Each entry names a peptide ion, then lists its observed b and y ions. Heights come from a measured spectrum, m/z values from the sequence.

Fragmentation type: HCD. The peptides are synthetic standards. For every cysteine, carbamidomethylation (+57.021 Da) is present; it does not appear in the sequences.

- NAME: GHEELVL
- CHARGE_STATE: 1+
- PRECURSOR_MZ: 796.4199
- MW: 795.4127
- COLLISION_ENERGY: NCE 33
         m/e    Rel. Int.   annotation
--------------------------------------
     195.088          719           b2
     324.130          549           b3
     453.173          999           b4
     566.257          549           b5
     665.325          260           b6

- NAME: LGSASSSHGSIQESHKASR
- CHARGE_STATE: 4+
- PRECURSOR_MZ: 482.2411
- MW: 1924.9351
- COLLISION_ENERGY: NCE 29
         m/e    Rel. Int.   annotation
--------------------------------------
     171.113          120           b2
     258.145           20           b3
     299.675           30         y5²⁺
     333.188           40           y3
     343.191           60         y6²⁺
     446.229           40        y12³⁺
     461.283           50           y4
     471.741           20         y8²⁺
     475.239           30        y13³⁺
     504.250           50        y14³⁺
     528.283           20         y9²⁺
     533.261          240        y15³⁺
     556.940          170        y16³⁺
     571.799           30        y10²⁺
     585.951          480        y17³⁺
     598.342           30           y5
     600.310          180        y11²⁺
     604.958          999        y18³⁺
     668.839          100        y12²⁺
     685.374           20           y6
     712.355           60        y13²⁺
     755.871           60        y14²⁺
     799.388           80        y15²⁺
     814.417           20           y7
     834.906           20        y16²⁺
     906.933           10        y18²⁺

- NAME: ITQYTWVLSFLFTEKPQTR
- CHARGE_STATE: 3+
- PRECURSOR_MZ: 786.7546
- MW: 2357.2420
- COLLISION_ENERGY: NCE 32
         m/e    Rel. Int.   annotation
--------------------------------------
     175.119          140           y1
     215.139          430           b2
     276.167          240           y2
     343.198          200           b3
     404.225           30           y3
     430.235           70         y7²⁺
     501.278          959           y4
     503.769          170         y8²⁺
     506.261          120           b4
     560.311          120         y9²⁺
     607.309           30           b5
     629.373          519           y5
     633.846          150        y10²⁺
     677.362          330        y11²⁺
     733.904          549        y12²⁺
     758.416          300           y6
     783.438          420        y13²⁺
     793.388           30           b6
     859.463          689           y7
     876.478          270        y14²⁺
     927.001          310        y15²⁺
    1006.532          999           y8
    1008.533          430        y16²⁺
    1072.562           60        y17²⁺
    1119.616          559           y9
    1123.086           30        y18²⁺
    1266.684          320          y10
    1353.716          689          y11
    1466.800          490          y12
    1565.869          140          y13
    1751.948           40          y14

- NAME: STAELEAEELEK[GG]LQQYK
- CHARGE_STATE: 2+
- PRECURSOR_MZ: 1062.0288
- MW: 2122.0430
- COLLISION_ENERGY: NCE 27
         m/e    Rel. Int.   annotation
--------------------------------------
     147.113          110           y1
     189.087           80           b2
     260.124          130           b3
     310.176          529           y2
     389.167          849           b4
     438.235          519           y3
     502.251          509           b5
     566.293          699           y4
     631.293          420           b6
     679.377          799           y5
     702.330          320           b7
     746.886          100        y11²⁺
     811.407           80        y12²⁺
     831.373          320           b8
     867.949          240        y13²⁺
     921.515          729           y6
     932.470          220        y14²⁺
     960.416          400           b9
     967.989          170        y15²⁺
    1050.558          949           y7
    1073.500          230          b10
    1163.642          739           y8
    1202.542          210          b11
    1292.684          789           y9
    1421.727          859          y10
    1444.680          130          b12
    1492.764          999          y11
    1557.764          110          b13
    1621.807          589          y12
    1685.823           60          b14
    1734.891          150          y13

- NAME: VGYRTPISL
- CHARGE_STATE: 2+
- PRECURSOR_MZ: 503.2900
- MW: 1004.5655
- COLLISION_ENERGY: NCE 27
         m/e    Rel. Int.   annotation
--------------------------------------
     132.102          270           y1
     157.097           50           b2
     219.134          909           y2
     337.685          140         b6²⁺
     394.227           40         b7²⁺
     429.271           20           y4
     437.743          100         b8²⁺
     476.262           50           b4
     530.318           10           y5
     577.309           90           b5
     686.420           40           y6
     787.446          999           b7
     849.483          100           y7
     874.478          270           b8
     906.504          220           y8